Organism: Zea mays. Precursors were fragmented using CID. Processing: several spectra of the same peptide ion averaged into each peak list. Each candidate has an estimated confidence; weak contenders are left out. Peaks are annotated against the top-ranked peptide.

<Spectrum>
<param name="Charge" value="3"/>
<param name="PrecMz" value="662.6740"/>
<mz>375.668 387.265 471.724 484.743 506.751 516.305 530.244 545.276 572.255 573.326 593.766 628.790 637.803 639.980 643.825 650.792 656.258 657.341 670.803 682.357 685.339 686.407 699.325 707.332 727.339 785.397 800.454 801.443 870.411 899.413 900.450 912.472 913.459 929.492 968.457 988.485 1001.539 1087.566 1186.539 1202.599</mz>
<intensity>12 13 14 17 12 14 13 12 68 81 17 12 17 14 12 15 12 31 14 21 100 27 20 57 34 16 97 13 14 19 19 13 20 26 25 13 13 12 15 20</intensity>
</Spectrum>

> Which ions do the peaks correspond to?
y3 +VLR	387.27
y4 +E	516.31
y5 +G	573.33
y6 +L	686.41
y7 +N	800.45
y8 +E	929.49
y10 +SA	1087.57
y11 +D	1202.60
y17²⁺	913.46
b5	572.26
b6 +I	685.34
b8 +VD	899.41
b11 +SAE	1186.54
b11²⁺	593.77
b12²⁺ +N	650.79
b13²⁺ +L	707.33
y8-NH3	912.47
b9-H2O	968.46
b14-NH3²⁺	727.34
a6	657.34

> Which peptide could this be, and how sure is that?
C(cam)RPGTIVDSAENLGEVLR
Assignment confidence: near certain, 99%

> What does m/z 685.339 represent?
m/z 685.339 is labelled b6, which refers to the first 6 residues (CRPGTI), charge 1+.

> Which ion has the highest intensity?
At m/z 685.339 the ion is b6, which denotes the first 6 residues (CRPGTI), charge 1+.

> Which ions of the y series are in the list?
y3, y4, y5, y6, y7, y8, y10, y11 and y17.